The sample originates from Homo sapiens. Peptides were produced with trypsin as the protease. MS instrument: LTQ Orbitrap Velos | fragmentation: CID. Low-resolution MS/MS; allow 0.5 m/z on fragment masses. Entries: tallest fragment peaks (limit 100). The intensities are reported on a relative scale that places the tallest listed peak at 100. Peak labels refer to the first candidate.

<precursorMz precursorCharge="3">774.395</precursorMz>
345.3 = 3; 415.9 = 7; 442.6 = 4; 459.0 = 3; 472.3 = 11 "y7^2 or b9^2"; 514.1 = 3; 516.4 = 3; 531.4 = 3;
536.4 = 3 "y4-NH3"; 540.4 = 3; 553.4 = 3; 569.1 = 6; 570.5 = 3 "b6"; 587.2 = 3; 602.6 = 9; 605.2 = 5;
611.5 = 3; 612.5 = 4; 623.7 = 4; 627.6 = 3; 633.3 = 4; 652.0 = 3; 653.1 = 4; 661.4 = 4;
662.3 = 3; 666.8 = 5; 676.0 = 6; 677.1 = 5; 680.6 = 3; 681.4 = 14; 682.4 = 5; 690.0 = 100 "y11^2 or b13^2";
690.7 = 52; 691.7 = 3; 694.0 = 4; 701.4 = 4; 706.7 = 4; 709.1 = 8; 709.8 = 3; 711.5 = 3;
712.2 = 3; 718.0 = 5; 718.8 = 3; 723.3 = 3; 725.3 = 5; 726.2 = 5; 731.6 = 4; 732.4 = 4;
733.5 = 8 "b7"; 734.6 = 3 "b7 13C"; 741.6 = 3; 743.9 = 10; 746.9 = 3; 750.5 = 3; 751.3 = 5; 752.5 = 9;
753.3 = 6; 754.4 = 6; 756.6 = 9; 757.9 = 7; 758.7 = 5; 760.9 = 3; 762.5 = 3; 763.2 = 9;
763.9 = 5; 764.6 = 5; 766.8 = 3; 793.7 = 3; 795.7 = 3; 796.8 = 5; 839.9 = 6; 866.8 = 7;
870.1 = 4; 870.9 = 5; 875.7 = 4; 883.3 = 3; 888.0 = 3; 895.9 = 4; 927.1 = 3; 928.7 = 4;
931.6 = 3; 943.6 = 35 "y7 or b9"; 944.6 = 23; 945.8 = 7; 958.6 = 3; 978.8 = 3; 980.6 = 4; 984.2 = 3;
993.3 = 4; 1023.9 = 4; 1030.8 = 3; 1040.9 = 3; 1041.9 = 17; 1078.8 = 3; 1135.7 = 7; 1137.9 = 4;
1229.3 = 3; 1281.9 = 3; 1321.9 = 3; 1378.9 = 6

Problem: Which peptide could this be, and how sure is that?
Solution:
* SRPATGYPLPPQIFNESQYR 99%